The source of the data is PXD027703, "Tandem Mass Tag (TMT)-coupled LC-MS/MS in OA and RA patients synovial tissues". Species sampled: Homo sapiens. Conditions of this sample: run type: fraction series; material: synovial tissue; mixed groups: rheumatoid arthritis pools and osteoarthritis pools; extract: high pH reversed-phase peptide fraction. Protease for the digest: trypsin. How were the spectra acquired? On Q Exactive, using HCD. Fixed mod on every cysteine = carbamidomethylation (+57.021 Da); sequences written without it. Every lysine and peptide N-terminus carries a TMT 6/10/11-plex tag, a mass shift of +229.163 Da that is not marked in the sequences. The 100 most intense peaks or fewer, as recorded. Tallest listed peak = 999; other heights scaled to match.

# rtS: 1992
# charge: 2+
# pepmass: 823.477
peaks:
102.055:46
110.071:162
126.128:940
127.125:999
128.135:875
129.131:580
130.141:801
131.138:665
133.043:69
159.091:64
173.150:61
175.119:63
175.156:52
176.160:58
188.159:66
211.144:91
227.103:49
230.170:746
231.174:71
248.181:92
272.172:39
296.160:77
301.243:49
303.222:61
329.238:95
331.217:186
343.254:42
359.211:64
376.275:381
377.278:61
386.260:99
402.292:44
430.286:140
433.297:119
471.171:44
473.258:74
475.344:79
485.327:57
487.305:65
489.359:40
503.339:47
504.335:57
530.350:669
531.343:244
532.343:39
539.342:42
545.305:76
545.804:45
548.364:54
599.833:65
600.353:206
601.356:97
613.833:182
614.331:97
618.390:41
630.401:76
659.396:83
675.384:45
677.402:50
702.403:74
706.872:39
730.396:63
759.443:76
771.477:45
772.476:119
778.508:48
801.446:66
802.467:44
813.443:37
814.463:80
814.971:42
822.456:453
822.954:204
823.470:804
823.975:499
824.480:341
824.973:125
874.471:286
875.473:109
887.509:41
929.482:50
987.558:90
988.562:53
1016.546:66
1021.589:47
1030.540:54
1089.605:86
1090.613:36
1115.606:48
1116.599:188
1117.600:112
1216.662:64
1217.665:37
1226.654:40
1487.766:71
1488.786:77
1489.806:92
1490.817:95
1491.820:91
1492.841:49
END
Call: TVTVEDLEPGK [99%]
Elemental formula: C67[13C]8H126N14[15N]2O24; Matched intensity: 69%; Backbone bonds with an ion: 10 of 10; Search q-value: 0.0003; Protein match: Tenascin-X (TNXB, P22105); Organism: Homo sapiens
Matched peaks: {"102.06": "imm E", "126.13": "reporter", "127.13": "reporter", "128.14": "reporter", "129.13": "reporter", "130.14": "reporter", "131.14": "reporter", "230.17": "tag ion", "231.17": "tag ion 13C", "303.22": "a1", "331.22": "b1", "376.28": "y1", "377.28": "y1 13C", "402.29": "a2", "430.29": "b2", "433.30": "y2", "503.34": "a3", "530.35": "y3", "599.83": "y9-H2O 2+", "630.40": "b4", "659.40": "y4", "759.44": "b5", "772.48": "y5", "814.46": "p-H2O 2+", "814.97": "p-H2O 2+ 13C", "823.47": "p 2+", "823.98": "p 2+ 13C", "824.48": "p 2+ 13C2", "874.47": "b6", "875.47": "b6 13C", "887.51": "y6", "987.56": "b7", "988.56": "b7 13C", "1016.55": "y7", "1115.61": "y8", "1116.60": "b8", "1117.60": "b8 13C", "1216.66": "y9", "1217.67": "y9 13C"}